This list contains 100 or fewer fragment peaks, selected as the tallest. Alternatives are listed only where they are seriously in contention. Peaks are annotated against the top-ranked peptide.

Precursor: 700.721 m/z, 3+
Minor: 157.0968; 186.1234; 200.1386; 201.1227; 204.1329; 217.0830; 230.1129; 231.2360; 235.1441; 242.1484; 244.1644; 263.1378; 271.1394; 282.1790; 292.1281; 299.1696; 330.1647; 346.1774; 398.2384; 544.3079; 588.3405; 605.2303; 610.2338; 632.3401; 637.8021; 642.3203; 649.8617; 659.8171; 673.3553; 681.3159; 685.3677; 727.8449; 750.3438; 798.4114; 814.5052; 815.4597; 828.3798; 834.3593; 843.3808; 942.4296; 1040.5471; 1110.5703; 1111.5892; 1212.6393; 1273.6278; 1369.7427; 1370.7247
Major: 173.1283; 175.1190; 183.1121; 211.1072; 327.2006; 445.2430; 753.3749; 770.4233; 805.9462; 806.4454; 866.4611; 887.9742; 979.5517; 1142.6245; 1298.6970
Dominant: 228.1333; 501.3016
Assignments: 228.1333 [b2] | 501.3016 [y4] | 1142.6245 [y9] | 806.4454 [y15(2+) isotope] | 1298.6970 [y11] | 327.2006 [b3] | 805.9462 [y15(2+)] | 866.4611 [y7] | 753.3749 [y6] | 211.1072 [b2-NH3] | 770.4233 [y14(2+)] | 979.5517 [y8] | 157.0968 [internal GV] | 200.1386 [a2] | 649.8617 [y11(2+)] | 242.1484 [y4-H2O(2+)] | 292.1281 [internal YAG] | 1369.7427 [y12] | 235.1441 [internal VY-CO] | 685.3677 [y12(2+)] | 299.1696 [internal GLAG] | 263.1378 [internal VY]
Sequences that fit:
1. LNVYAGLAGVYIIHDPKEK - 0.99
Theoretical neutral mass: 2099.1415 Da
From protein: Spore copper-dependent laccase (Outer coat) (BATR1942_00660, A0ABN3Z8T9)
Location: 162-180
Organism: Bacillus atrophaeus
Residues the ladder does not order: L1-N2, G6-L7, G9-V10, H14-D15, P16-K19

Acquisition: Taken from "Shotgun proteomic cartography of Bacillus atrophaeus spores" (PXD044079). Sample origin: Bacillus atrophaeus ATCC 9372. Sample details: strain: ATCC 9372; material: spores; extract: SDS-PAGE single band, trypsin digest. The peptides result from digestion with trypsin. Data were collected on Q Exactive HF.